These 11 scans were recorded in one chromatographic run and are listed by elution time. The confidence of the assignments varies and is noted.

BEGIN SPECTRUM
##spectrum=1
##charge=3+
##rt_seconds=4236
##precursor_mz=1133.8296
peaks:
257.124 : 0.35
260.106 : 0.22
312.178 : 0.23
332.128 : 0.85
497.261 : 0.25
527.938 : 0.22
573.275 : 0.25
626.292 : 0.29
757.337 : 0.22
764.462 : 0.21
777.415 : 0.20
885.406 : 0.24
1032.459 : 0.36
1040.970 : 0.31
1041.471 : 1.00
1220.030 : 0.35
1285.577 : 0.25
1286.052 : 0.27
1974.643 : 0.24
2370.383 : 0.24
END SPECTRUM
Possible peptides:
1. MAELQQQMGGQDPAQMQQQQQQ[Deamidated]QMENAHR at M+1 | 15%
2. MAELQQQMGGQDPAQMQQ[Deamidated]QQQQQMENAHR at M+1 | 10%
3. MAELQQQMGGQDPAQMQ[Deamidated]QQQQQQMENAHR at M+1 | 10%
4. MAELQQQMGGQDPAQMQQQ[Deamidated]QQQQMENAHR at M+1 | 10%
Neutral mass: 3398.467 Da (M+1 peak)
Assigned peaks, assuming the first: 257.12: internal QQ | 260.11: internal QM | 312.18: y2 | 332.13: b3 | 497.26: y4 | 573.28: b5 | 626.29: y5 | 757.34: y6 | 885.41: y7 | 1032.46: y17-H2O++ | 1041.47: y17++ | 1220.03: y21++

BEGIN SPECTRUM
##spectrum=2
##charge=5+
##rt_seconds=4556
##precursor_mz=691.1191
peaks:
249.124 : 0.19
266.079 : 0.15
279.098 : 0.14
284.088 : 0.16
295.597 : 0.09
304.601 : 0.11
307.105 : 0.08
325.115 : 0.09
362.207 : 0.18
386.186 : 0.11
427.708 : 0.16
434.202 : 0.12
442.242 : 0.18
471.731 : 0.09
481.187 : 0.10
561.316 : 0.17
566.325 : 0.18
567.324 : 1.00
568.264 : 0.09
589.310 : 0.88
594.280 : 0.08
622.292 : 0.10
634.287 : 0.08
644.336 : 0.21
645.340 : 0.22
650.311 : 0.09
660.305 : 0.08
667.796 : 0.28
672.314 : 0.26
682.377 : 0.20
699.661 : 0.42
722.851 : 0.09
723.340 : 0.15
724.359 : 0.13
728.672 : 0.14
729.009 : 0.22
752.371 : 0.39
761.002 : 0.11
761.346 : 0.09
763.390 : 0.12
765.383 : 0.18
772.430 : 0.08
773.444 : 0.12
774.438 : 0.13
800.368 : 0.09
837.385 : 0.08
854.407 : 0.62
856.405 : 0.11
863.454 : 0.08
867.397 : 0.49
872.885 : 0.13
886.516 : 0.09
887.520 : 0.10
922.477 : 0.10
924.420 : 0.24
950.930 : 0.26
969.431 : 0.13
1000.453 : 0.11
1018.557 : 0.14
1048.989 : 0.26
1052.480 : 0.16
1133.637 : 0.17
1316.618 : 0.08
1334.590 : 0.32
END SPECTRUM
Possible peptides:
1. RPSTFYDGQTNSPVGVC[Carbamidomethyl]HIPMHDPYC[Carbamidomethyl]SVTK at M+1 | 98%
Explained intensity: 54%
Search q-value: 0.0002
Neutral mass: 3450.559 Da (M+1 peak)
Stretches of unproven order: R1-T4, T10-N11, G15-V16, C17-I19, P20-H22, P24-K30
Assigned peaks: 249.12: internal TF | 279.10: internal YD | 427.71: y7++ | 434.20: b7++ | 442.24: b4 | 481.19: internal PMHD | 561.32: a5 | 568.26: b10-H2O++ | 589.31: b5 | 634.29: b11++ | 650.31: internal PVGVC[Carbamidomethyl]H | 667.80: y11++ | 699.66: y18+++ | 728.67: y19+++ | 729.01: y19+++ M+1 | 752.37: b6 | 800.37: y21+++ | 837.39: y7-NH3 | 854.41: y7 | 867.40: b7 | 872.89: y14++ | 924.42: b8 | 950.93: y16++ | 969.43: y8 | 1000.45: y17++ | 1048.99: y18++ | 1052.48: b9 | 1334.59: y11

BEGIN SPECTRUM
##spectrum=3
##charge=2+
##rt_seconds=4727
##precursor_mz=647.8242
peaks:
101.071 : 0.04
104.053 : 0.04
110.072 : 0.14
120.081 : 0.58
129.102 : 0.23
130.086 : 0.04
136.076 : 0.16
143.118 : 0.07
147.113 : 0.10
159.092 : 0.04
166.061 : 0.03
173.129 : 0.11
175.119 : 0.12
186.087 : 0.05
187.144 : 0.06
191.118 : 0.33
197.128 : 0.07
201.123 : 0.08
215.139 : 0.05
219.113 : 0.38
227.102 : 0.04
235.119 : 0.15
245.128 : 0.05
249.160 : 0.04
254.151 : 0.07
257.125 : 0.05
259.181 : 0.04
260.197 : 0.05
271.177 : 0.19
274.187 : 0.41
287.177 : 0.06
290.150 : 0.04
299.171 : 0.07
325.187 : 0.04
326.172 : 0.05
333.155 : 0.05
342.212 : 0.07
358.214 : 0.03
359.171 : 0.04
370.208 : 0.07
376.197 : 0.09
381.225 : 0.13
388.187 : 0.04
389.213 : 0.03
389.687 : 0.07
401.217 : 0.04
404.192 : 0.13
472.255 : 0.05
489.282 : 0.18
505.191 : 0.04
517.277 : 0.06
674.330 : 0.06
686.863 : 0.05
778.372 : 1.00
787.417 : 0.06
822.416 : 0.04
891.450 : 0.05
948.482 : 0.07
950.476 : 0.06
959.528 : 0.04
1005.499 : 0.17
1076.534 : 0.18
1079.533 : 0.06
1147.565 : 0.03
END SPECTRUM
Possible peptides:
1. FAAGGIPYEDVR | 99%
Explained intensity: 62%
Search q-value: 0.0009
Neutral mass: 1293.634 Da
Stretches of unproven order: P7-E9
Assigned peaks: 120.08: F immonium | 136.08: Y immonium | 175.12: y1 | 186.09: internal AGG | 191.12: a2 | 219.11: b2 | 257.13: internal AAGG | 274.19: y2 | 290.15: b3 | 299.17: internal AGGI | 325.19: internal GGIP | 376.20: a5 | 389.21: y3 | 389.69: y6++ | 404.19: b5 | 489.28: a6 | 505.19: internal PYED | 517.28: b6 | 778.37: y6 | 891.45: y7 | 948.48: y8 | 1005.50: y9 | 1076.53: y10 | 1147.57: y11

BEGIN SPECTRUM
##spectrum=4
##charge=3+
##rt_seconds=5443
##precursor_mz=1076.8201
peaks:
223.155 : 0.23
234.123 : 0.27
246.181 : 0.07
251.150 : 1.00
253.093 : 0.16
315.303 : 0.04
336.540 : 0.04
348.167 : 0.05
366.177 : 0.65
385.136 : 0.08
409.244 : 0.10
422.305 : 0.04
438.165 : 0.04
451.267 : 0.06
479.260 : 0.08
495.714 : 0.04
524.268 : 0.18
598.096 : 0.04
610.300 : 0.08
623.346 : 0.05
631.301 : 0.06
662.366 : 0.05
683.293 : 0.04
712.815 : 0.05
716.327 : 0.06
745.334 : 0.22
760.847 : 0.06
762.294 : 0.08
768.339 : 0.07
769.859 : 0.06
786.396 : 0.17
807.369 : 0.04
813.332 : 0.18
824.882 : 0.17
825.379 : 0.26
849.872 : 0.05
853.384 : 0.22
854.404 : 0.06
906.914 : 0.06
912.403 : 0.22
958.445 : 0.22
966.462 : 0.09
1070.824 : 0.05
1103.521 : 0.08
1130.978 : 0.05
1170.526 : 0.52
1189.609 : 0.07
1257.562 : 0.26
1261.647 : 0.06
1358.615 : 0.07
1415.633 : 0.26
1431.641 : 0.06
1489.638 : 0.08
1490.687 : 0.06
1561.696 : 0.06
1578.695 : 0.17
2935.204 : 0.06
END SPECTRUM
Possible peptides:
1. LHDIMENIHGTC[Carbamidomethyl]VQYGTSPDGDYVDYVK at M+2 | 98%
Explained intensity: 71%
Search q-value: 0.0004
Neutral mass: 3227.438 Da (M+2 peak)
Stretches of unproven order: L1-H2, E6-N7, G10-T11, C12-V13, P19-D20, G21-D22, V27-K28
Assigned peaks: 223.16: a2 | 246.18: y2 | 251.15: b2 | 253.09: internal HD | 348.17: b3-H2O | 366.18: b3 | 385.14: internal PDGD | 409.24: y3 | 451.27: a4 | 479.26: b4 | 524.27: y4 | 610.30: b5 | 623.35: y5 | 631.30: b11++ | 760.85: b13++ | 786.40: y6 | 824.88: b14++ | 825.38: b14++ M+1 | 853.38: b7 | 958.45: y8 | 966.46: b8 | 1103.52: b9 | 1130.98: y20++ | 1170.53: y10 | 1257.56: y11 | 1358.62: y12 | 1415.63: y13 | 1578.70: y14

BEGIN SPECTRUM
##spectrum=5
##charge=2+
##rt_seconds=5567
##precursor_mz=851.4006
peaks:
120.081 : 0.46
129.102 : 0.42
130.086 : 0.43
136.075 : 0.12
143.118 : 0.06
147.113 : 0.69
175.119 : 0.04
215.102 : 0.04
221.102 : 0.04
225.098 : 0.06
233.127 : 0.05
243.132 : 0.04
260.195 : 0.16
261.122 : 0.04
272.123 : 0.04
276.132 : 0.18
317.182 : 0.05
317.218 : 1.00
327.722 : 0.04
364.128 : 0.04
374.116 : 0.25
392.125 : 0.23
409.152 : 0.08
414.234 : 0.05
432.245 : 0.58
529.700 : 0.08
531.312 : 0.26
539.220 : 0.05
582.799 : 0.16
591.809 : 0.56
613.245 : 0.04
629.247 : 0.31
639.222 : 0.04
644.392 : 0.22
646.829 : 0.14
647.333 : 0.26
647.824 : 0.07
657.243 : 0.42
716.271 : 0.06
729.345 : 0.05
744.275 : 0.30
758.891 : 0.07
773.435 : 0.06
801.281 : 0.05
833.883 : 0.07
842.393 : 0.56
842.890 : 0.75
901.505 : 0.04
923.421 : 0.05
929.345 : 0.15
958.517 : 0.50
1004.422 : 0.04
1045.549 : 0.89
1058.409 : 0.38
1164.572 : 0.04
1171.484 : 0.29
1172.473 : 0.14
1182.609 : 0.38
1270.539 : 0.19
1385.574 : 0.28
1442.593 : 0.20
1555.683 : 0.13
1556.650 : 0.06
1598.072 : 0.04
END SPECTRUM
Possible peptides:
1. C[Pyro-carbamidomethyl]TFQHSGQELVDGLK | 70%
Neutral mass: 1700.787 Da
Assigned peaks: 120.08: F immonium | 129.10: y1-H2O | 130.09: y1-NH3 | 147.11: y1 | 215.10: internal VD | 225.10: internal HS | 243.13: internal EL | 260.20: y2 | 272.12: internal VDG | 276.13: internal FQ | 317.22: y3 | 364.13: a3 | 374.12: b3-H2O | 392.13: b3 | 414.23: y4-H2O | 432.25: y4 | 529.70: b9++ | 531.31: y5 | 582.80: y11-H2O++ | 591.81: y11++ | 629.25: a5 | 639.22: b5-H2O | 644.39: y6 | 646.83: y12-H2O++ | 647.33: y12-NH3++ | 657.24: b5 | 744.28: b6 | 773.44: y7 | 842.39: prec-H2O++ | 842.89: prec-NH3++ | 901.51: y8 | 929.35: b8 | 958.52: y9 | 1045.55: y10 | 1058.41: b9 | 1171.48: b10 | 1182.61: y11 | 1270.54: b11 | 1385.57: b12 | 1442.59: b13 | 1555.68: b14

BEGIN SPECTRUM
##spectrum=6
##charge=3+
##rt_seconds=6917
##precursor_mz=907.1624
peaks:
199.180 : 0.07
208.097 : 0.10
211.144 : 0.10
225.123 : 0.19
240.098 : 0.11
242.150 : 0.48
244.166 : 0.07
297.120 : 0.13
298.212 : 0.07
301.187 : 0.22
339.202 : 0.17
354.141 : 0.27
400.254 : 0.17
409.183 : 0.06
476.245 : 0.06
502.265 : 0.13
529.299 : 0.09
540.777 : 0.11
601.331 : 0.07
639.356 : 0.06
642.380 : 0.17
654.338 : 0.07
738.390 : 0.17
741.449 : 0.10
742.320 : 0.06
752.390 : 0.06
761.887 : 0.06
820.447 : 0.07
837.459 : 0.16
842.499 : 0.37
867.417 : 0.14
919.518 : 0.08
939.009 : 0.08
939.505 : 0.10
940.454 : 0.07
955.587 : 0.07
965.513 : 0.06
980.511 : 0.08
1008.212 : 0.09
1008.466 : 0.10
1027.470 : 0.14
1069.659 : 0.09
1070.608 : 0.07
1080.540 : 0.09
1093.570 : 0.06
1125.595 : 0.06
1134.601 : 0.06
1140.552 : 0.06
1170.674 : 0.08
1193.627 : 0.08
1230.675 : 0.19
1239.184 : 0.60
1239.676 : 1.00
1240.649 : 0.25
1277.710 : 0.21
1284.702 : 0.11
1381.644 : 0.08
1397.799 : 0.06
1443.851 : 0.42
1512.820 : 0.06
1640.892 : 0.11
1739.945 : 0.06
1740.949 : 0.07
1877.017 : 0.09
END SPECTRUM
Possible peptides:
1. IQPLQ[Deamidated]YVHVQDLNTNITVLEVGPK | 90%
Explained intensity: 49%
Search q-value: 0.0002
Neutral mass: 2718.465 Da
Stretches of unproven order: I1-Q2, Q5-V7, T14-N15, P23-K24
Assigned peaks: 211.14: internal PL | 225.12: b2-NH3 | 242.15: b2 | 244.17: y2 | 301.19: y3 | 339.20: b3 | 400.25: y4 | 529.30: y5 | 642.38: y6 | 741.45: y7 | 842.50: y8 | 939.01: y17++ | 939.51: b16++ | 955.59: y9 | 980.51: b8 | 1125.60: y20-H2O++ | 1134.60: y20++ | 1170.67: y11 | 1230.68: y22-H2O++ | 1239.68: y22++ | 1284.70: y12 | 1397.80: y13 | 1512.82: y14 | 1640.89: y15 | 1739.95: y16 | 1740.95: y16 M+1 | 1877.02: y17

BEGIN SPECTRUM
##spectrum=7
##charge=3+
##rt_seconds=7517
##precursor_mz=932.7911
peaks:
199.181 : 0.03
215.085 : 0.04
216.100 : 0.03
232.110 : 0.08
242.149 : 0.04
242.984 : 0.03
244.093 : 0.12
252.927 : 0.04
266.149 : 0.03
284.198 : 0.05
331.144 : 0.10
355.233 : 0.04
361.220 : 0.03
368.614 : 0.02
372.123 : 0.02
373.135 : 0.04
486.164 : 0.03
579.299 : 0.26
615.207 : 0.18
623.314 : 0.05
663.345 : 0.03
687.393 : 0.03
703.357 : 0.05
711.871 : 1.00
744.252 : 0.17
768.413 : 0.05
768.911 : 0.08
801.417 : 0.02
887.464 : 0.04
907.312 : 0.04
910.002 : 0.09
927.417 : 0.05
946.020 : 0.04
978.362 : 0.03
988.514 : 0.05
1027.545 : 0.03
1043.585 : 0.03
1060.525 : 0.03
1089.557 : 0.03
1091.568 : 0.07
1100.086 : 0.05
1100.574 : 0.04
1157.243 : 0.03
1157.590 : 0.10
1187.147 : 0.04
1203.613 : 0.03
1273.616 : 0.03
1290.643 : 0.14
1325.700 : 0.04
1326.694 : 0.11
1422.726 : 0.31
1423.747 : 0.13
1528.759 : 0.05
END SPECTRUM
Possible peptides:
1. C[Pyro-carbamidomethyl]VENEEYAGIIIPPAPPKPDFDVSR | 70%
Neutral mass: 2795.351 Da
Assigned peaks: 215.09: a2 | 216.10: internal EN-CO | 242.15: internal AGI | 244.09: internal EN | 266.15: internal PPA | 284.20: internal GII | 355.23: internal AGII | 361.22: y3 | 372.12: b3 | 373.14: internal ENE | 486.16: b4 | 579.30: y10++ | 615.21: b5 | 623.31: y5 | 663.35: y12++ | 703.36: y13-NH3++ | 711.87: y13++ | 744.25: b6 | 768.41: y14++ | 768.91: y14++ M+1 | 907.31: b7 | 910.00: y17++ | 978.36: b8 | 1091.57: y20++ | 1157.59: y10 | 1422.73: y13

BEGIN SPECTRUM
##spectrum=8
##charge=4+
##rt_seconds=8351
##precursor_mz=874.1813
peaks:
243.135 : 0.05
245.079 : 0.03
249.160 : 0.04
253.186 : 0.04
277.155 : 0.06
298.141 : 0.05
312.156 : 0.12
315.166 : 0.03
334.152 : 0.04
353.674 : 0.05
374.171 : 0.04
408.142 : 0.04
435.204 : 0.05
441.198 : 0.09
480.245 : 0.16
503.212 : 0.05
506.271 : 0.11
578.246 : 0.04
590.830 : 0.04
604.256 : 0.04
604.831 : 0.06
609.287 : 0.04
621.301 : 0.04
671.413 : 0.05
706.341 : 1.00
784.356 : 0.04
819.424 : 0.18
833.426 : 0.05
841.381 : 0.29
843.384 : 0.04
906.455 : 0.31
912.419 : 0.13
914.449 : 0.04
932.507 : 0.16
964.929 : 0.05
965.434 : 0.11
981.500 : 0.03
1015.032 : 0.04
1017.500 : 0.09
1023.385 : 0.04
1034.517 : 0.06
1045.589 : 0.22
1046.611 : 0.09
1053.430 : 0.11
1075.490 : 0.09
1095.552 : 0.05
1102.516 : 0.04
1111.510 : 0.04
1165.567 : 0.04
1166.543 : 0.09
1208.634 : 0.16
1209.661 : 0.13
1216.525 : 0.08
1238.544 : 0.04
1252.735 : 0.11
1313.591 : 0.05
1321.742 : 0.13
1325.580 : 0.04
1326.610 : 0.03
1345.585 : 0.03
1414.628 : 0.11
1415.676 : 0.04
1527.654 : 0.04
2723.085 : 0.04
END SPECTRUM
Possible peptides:
1. LLKEGYEVLYLIEPVDEYC[Carbamidomethyl]MQSLPEFEGK at M+2 | 99%
Explained intensity: 55%
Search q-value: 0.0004
Neutral mass: 3492.696 Da (M+2 peak)
Stretches of unproven order: L1-V8, I12-E13, P14-Y18, F26-K29
Assigned peaks: 243.14: internal IE | 245.08: internal DE | 249.16: internal LY-CO | 277.16: internal LY | 312.16: internal PVD | 315.17: y3-H2O | 353.67: y6++ | 374.17: internal PEF | 408.14: internal DEY | 441.20: internal EPVD | 480.25: y4 | 503.21: internal PEFE | 604.26: internal PVDEY | 604.83: b10++ | 609.29: y5 | 706.34: y6 | 819.42: y7 | 906.46: y8 | 932.51: b8 | 964.93: y16++ | 965.43: y16++ M+1 | 1034.52: y9 | 1045.59: b9 | 1165.57: y10 | 1321.74: b11 | 1325.58: y11

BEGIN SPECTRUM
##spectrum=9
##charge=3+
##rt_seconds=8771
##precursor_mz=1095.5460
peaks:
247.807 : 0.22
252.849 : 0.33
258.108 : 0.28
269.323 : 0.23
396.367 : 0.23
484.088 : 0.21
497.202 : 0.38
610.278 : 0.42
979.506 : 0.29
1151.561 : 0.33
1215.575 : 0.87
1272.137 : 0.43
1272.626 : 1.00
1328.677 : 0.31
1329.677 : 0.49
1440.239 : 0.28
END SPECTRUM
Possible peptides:
1. EQQELLIELDDIAEIDQDLAENVKENTR at M+1 | 60%
Neutral mass: 3283.616 Da (M+1 peak)
Assigned peaks: 258.11: b2 | 497.20: b4-H2O | 610.28: b5-H2O | 979.51: y17++ | 1215.58: y21++ | 1272.14: y22++ | 1328.68: y23++

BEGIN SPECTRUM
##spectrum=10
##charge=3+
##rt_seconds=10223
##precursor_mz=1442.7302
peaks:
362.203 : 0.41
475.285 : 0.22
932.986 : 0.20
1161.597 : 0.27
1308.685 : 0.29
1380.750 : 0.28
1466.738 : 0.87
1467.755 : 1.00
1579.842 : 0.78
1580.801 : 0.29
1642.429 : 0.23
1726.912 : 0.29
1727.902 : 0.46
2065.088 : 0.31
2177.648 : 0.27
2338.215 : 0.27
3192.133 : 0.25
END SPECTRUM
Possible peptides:
1. LGGSALAQVYQQIGDVSPDMDNPQLFISAFNTTQELLSQK at M+2 | 55%
Neutral mass: 4325.169 Da (M+2 peak)
Assigned peaks: 362.20: y3 | 475.29: y4 | 1161.60: y10 | 1308.69: y11 | 1466.74: y13 | 1579.84: y14 | 1726.91: y15 | 1727.90: y15 M+1 | 2065.09: y18

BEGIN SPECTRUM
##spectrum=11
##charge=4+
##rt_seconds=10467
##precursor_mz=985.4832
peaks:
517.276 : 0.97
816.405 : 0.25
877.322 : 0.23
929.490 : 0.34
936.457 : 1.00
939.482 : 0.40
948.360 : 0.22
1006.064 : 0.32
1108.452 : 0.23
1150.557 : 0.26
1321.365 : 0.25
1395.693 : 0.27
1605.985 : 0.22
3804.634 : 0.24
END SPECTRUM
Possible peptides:
1. AAGVC[Carbamidomethyl]LMLLAQC[Carbamidomethyl]C[Carbamidomethyl]EDAIVQPVLEFVNVNFASPSWK at M+2 | 35%
2. AAGVC[Carbamidomethyl]LMLLAQC[Carbamidomethyl]C[Carbamidomethyl]EDAIVQPVLEFVN[Deamidated]VNFASPSWK at M+1 | 15%
Neutral mass: 3937.904 Da (M+2 peak)
Assigned peaks, assuming the first: 517.28: y4 | 816.41: b8 | 929.49: b9 | 936.46: y8 | 1395.69: y12

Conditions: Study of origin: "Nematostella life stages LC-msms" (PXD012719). The sample material stems from Nematostella vectensis. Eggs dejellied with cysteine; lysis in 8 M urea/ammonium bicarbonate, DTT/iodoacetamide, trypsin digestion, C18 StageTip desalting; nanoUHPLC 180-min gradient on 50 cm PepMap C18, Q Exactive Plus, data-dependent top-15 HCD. Proteins were subjected to digestion with trypsin. Fragmentation used: HCD.